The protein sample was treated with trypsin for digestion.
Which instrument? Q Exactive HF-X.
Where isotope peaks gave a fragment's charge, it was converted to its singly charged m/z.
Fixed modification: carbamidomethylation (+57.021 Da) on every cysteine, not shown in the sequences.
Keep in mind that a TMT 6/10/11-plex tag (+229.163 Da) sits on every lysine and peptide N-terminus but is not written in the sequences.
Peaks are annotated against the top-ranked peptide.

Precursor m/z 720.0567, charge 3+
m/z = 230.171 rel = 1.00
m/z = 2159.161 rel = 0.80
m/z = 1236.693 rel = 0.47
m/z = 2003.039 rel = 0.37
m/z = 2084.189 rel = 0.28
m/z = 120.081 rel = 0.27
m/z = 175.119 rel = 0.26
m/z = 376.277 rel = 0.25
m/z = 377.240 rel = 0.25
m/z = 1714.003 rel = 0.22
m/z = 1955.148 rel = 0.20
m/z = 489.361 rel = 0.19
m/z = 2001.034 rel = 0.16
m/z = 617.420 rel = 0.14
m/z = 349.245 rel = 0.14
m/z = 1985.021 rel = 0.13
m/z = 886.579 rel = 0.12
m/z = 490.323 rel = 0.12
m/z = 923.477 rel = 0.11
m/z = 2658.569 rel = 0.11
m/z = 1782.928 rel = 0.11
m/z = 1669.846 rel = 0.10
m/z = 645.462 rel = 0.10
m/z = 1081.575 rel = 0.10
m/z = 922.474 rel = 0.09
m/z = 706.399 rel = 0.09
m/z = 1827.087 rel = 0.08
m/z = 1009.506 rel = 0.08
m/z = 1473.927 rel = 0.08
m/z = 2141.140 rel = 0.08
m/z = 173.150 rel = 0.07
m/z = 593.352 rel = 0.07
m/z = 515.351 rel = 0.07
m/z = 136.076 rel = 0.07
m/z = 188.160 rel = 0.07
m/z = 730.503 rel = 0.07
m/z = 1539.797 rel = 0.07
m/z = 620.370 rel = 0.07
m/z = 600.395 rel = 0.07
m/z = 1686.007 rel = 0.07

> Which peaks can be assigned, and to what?
| m/z | ion |
|---|---|
| 120.081 | immonium F |
| 175.119 | y1+ |
| 230.171 | cleaved tag |
| 349.245 | a1+ |
| 377.240 | b1+ |
| 490.323 | b2+ |
| 515.351 | y2-NH3+ |
| 600.395 | int(ELK) |
| 645.462 | y3+ |
| 706.399 | b4+ |
| 922.474 | b6+ |
| 1009.506 | b7+ |
| 1236.693 | y8+ |
| 1539.797 | y11+ |

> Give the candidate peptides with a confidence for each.
FLESTDSFNNELKR 0.99

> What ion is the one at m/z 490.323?
Ion: b2+. m/z: 490.323. Corresponds to the first 2 residues (FL), charge 1+.

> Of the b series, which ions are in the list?
b1, b2, b4, b6 and b7.